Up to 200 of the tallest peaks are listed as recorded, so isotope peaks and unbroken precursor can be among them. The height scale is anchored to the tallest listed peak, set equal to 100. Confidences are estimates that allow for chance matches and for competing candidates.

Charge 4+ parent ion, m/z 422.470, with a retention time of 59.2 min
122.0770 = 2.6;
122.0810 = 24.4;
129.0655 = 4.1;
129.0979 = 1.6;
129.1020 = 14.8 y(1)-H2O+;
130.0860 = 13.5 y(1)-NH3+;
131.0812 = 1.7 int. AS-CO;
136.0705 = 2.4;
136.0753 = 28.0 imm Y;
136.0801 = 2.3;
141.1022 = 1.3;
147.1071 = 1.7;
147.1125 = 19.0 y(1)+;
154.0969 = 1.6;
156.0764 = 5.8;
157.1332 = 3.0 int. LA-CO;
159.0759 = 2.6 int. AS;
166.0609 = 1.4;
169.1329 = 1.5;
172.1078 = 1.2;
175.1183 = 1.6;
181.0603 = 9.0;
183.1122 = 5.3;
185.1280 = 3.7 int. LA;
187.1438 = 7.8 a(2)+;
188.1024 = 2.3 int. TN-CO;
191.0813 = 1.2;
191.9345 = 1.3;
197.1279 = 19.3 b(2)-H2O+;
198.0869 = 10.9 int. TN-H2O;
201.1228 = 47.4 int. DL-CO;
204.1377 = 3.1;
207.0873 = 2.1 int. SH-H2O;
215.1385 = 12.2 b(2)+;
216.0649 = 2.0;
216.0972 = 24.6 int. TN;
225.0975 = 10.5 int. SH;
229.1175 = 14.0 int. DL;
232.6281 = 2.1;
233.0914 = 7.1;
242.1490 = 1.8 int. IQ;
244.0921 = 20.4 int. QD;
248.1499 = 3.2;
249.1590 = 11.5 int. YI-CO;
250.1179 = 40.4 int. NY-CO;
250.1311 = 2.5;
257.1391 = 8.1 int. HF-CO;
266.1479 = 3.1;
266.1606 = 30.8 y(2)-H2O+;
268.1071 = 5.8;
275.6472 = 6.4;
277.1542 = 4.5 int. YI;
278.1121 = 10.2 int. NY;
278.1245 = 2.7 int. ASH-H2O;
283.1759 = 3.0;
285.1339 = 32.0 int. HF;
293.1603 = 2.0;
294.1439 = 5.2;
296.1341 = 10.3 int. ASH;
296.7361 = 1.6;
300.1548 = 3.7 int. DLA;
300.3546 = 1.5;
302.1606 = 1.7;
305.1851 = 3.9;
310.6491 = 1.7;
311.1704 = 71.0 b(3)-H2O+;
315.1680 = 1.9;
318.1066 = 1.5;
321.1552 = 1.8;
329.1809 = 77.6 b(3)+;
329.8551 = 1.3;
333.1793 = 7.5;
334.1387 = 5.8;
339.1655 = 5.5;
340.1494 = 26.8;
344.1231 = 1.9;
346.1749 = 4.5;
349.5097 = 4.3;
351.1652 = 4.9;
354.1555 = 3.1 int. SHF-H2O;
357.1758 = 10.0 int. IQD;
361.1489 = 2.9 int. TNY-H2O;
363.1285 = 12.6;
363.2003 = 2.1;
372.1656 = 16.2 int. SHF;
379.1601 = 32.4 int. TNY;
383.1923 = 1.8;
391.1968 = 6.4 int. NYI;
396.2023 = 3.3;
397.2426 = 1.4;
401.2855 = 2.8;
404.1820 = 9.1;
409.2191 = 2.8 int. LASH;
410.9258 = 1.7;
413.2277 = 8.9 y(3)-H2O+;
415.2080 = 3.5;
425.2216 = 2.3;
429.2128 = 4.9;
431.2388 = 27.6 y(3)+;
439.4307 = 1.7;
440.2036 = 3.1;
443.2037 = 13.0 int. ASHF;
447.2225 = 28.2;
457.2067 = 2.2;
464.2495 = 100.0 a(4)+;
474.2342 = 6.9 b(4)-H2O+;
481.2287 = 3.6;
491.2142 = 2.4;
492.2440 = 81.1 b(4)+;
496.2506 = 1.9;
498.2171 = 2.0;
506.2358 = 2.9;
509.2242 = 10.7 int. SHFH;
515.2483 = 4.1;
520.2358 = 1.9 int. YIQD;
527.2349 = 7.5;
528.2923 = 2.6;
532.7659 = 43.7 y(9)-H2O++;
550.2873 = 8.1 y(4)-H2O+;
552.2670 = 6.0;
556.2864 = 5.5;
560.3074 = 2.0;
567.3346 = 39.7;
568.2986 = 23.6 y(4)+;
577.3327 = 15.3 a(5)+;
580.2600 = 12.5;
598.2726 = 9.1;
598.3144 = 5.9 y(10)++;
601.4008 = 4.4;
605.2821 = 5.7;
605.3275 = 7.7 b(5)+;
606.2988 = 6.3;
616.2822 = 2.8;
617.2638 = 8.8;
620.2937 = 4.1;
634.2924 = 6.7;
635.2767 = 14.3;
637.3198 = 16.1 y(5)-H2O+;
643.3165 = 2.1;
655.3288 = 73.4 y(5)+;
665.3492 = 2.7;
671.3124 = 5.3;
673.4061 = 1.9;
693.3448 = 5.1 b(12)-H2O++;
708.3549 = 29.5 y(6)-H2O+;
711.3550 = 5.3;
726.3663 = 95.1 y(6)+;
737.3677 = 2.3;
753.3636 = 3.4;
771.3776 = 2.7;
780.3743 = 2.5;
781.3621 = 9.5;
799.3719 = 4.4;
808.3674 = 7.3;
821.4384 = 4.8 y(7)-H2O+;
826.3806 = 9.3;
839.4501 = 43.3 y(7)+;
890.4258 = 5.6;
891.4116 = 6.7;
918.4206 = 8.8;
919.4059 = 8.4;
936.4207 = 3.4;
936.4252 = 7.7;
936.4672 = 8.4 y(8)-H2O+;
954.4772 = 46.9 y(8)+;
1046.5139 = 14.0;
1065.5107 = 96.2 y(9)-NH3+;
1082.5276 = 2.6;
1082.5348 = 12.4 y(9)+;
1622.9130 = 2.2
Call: ITNYIQDLASHFHK
Est. probability: 0.99
Competing matches: none found
Calculated monoisotopic mass: 1685.8526 Da
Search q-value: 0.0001
Order not fixed by the main ion series: I1-T2, F12-H13

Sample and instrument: Organism of origin: Staphylococcus aureus. Sample conditions: extract: insoluble protein fraction, trypsin digest. Proteolytic enzyme: trypsin. The peptides were measured on Q Exactive.